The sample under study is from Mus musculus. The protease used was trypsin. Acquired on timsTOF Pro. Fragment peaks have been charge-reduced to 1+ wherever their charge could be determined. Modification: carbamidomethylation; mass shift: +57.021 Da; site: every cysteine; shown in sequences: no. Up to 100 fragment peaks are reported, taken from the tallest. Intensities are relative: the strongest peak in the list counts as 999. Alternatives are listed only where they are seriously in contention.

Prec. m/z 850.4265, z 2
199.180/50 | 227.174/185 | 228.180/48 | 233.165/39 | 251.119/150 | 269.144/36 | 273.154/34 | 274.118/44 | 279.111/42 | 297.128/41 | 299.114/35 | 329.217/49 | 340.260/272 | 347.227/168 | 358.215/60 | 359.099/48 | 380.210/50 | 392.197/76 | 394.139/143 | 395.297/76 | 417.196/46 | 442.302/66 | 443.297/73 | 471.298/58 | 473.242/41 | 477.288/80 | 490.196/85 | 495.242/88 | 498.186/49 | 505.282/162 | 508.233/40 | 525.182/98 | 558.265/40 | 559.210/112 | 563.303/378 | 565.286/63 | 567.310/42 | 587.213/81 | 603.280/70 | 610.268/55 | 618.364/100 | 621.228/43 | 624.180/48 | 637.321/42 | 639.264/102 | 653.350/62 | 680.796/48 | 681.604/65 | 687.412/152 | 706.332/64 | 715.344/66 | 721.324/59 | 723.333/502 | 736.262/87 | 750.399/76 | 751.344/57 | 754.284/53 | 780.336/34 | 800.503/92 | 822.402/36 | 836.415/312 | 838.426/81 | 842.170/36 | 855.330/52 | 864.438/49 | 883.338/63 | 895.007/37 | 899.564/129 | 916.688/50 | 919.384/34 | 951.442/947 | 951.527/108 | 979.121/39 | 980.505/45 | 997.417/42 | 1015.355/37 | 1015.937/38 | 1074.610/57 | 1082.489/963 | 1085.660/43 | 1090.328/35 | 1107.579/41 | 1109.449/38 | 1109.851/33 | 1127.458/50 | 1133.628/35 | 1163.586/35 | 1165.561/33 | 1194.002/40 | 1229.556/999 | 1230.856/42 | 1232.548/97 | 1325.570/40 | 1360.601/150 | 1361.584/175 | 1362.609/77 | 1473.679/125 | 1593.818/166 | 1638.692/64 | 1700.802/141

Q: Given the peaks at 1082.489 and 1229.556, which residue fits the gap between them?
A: gap=147.067; residue=phenylalanine (F); residue mass=147.068

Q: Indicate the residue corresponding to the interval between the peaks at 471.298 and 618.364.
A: That is a gap of 147.066, so it matches phenylalanine (F) (residue mass 147.068).

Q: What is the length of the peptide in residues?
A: A total of 14 residues.

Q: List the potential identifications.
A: {"ILIMFMDICSELSK": "99%"}

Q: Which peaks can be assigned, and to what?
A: 199.180 is a2+, 227.174 is b2+, 329.217 is y3-H2O+, 340.260 is b3+, 347.227 is y3+, 358.215 is int. LIM, 392.197 is int. IMF, 417.196 is int. SELS, 471.298 is b4+, 490.196 is int. ICSE, 505.282 is int. LIMF, 525.182 is int. MFMD, 563.303 is y5+, 618.364 is b5+, 680.796 is y11++, 723.333 is y6+, 836.415 is y7+, 864.438 is b7+, 951.442 is y8+, 1082.489 is y9+, 1229.556 is y10+, 1360.601 is y11+, 1473.679 is y12+

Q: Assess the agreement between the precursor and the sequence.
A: Using the theoretical m/z of 850.4270, one obtains an error of -0.6 ppm.

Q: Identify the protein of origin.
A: Sperm acrosome-associated protein 9 (Spaca9, Q7TPM5), residues 65 to 78.